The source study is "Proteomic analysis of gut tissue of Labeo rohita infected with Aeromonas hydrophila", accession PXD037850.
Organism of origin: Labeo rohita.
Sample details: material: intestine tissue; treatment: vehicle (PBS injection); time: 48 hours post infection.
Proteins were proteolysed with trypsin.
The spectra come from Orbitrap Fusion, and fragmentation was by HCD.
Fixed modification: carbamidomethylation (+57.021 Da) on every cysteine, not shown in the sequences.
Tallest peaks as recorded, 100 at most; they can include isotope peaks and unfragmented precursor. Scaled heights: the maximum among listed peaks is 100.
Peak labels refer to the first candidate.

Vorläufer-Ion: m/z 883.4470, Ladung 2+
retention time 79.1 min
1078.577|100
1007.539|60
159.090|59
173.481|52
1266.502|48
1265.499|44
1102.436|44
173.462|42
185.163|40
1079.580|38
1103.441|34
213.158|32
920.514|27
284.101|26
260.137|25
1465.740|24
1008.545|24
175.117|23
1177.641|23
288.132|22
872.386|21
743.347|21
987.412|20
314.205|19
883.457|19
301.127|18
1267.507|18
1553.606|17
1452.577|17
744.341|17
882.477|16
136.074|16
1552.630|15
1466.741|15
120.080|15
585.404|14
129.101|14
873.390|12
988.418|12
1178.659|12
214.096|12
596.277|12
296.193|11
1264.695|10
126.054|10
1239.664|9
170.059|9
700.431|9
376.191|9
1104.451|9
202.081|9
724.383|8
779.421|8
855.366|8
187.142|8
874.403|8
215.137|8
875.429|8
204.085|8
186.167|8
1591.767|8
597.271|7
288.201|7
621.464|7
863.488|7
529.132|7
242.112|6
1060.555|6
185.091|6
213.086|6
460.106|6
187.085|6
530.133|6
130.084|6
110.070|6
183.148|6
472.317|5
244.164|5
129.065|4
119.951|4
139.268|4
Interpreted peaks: immonium Y (136.074); immonium W (159.090); y1 (175.117); b2-17 (284.101); y2 (288.201); b2 (301.127); y4 (472.317); y5 (585.404); y6 (700.431); y14-18^2 (724.383); y7 (863.488); y8 (920.514); y9 (1007.539); y9 M+1 (1008.545); y10-18 (1060.555); y10 (1078.577); y10 M+1 (1079.580); y11 (1177.641); y12 (1264.695); y14 (1465.740); y14 M+1 (1466.741); b15 (1591.767)
Leading candidate: WNSNSVASGYDIALLR 99%
Calculated mass: 1764.8795 Da
Mass error: -0.0 ppm
Bond coverage: 12 of 15
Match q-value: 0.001
Order not fixed by the main ion series: W1-N2, S3-N4, A13-L14